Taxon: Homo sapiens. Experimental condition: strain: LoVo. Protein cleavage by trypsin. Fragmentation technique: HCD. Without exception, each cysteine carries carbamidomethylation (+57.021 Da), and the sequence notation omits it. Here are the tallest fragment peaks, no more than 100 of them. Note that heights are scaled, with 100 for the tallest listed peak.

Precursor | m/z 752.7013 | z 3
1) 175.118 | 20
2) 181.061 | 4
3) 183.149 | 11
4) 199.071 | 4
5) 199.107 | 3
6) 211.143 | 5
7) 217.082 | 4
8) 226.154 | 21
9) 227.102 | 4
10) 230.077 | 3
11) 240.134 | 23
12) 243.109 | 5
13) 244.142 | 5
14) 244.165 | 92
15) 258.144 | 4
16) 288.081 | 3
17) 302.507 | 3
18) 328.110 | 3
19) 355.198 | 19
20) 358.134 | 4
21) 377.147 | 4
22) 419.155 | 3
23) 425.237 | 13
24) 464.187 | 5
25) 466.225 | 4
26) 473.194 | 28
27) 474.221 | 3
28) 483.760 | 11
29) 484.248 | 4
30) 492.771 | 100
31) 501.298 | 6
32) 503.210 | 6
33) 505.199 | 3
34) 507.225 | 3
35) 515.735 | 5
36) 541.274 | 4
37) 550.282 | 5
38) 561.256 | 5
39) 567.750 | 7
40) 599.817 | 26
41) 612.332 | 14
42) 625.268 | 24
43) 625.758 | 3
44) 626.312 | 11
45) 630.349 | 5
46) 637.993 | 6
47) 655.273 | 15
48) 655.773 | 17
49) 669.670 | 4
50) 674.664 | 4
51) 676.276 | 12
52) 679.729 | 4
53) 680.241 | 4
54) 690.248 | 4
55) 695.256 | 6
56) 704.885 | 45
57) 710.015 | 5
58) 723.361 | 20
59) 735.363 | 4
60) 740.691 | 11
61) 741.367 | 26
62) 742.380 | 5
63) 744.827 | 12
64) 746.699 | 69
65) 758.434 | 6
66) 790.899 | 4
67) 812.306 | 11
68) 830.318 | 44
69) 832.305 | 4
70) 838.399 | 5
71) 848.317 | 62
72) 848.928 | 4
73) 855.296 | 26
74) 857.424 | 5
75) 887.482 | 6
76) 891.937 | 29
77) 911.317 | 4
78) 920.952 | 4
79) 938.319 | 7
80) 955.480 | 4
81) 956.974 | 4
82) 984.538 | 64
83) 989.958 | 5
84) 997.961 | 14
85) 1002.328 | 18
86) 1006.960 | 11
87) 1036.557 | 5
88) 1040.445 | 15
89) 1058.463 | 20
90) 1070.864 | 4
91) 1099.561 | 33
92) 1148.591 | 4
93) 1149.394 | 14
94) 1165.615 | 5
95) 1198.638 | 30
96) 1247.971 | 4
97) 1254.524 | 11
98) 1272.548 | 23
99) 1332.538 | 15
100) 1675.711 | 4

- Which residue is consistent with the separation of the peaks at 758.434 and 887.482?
  The match is glutamate (E): gap 129.048, residue mass 129.043.

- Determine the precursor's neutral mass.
  Computed: 2255.082 Da. Method: (m/z − 1.00728) × 3.

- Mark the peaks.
  244.165 y2
501.298 y4
630.349 y5
758.434 y6
887.482 y7
984.538 y8
492.771 y8++
1099.561 y9
550.282 y9++
1198.638 y10
599.817 y10++
704.885 y12++
790.899 y14++
891.937 y16++
217.082 b2
474.221 b4
561.256 b5
676.276 b6
848.317 b8
473.194 b9++
1058.463 b10
1272.548 b12
1006.960 b18++
226.154 y2-H2O
355.198 y3-H2O
612.332 y5-H2O
483.760 y8-H2O++
541.274 y9-H2O++
199.071 b2-H2O
328.110 b3-H2O
830.318 b8-H2O
464.187 b9-H2O++
1040.445 b10-H2O
1254.524 b12-H2O
997.961 b18-H2O++
746.699 precursor-H2O+++
183.149 internal-PI-CO
199.107 internal-PE-CO
211.143 internal-PI
227.102 internal-PE
240.134 internal-EK-H2O
258.144 internal-EK
288.081 internal-DGD
425.237 internal-DPIV

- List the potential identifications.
  ESEKSDGDPIVDPEKEKEPK - confident

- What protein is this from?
  SWI/SNF complex subunit SMARCC2 (SMARCC2, Q8TAQ2), residues 809 to 828.

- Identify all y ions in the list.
  y2, y4, y5, y6, y7, y8, y9, y10, y12, y14 and y16.

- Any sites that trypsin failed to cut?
  Missed cleavages: 3; C-terminal to K4, K15 and K17.